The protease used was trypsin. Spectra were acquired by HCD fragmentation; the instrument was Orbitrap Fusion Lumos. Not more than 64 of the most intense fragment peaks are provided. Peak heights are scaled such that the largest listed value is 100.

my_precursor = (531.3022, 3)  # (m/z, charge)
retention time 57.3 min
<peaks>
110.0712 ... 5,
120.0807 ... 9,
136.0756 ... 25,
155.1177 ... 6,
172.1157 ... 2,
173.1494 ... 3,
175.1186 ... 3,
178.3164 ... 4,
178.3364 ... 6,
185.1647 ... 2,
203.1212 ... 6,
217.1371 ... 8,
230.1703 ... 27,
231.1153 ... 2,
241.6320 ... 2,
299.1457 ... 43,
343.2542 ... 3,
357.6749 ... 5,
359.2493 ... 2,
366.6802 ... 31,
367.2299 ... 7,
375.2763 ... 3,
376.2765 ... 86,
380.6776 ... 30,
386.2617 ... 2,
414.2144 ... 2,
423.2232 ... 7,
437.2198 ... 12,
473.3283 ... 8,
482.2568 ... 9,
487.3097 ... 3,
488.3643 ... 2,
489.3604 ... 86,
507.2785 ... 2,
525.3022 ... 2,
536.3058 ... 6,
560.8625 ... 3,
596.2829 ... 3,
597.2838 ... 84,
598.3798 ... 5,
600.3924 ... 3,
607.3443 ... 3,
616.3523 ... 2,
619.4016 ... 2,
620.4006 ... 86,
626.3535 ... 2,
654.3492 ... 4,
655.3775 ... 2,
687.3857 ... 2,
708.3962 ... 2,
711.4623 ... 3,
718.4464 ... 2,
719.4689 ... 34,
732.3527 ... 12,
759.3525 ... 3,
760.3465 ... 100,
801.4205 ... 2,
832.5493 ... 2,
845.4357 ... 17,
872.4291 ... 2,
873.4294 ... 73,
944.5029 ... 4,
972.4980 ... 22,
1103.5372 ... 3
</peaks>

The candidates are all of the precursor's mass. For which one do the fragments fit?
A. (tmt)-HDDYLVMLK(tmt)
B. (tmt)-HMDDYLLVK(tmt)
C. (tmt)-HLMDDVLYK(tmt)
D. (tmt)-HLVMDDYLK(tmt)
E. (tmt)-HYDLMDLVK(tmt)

The peptide is (tmt)-HDDYLVMLK(tmt) (A).

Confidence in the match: 99%
Fragment matches: {"immonium H": 110.0712, "immonium Y": 136.0756, "int VM-CO": 203.1212, "cleaved tag": 230.1703, "int VM": 231.1153, "b2^2+": 241.6320, "b3^2+": 299.1457, "y1-NH3": 359.2493, "b1": 367.2299, "y1": 376.2765, "b4^2+": 380.6776, "b5^2+": 437.2198, "b2": 482.2568, "y2": 489.3604, "p-H2O^3+": 525.3022, "b3": 597.2838, "y3": 620.4006, "y4": 719.4689, "a4": 732.3527, "b4": 760.3465, "y5": 832.5493, "a5": 845.4357, "b5": 873.4294, "a6": 944.5029, "b6": 972.4980, "b7": 1103.5372}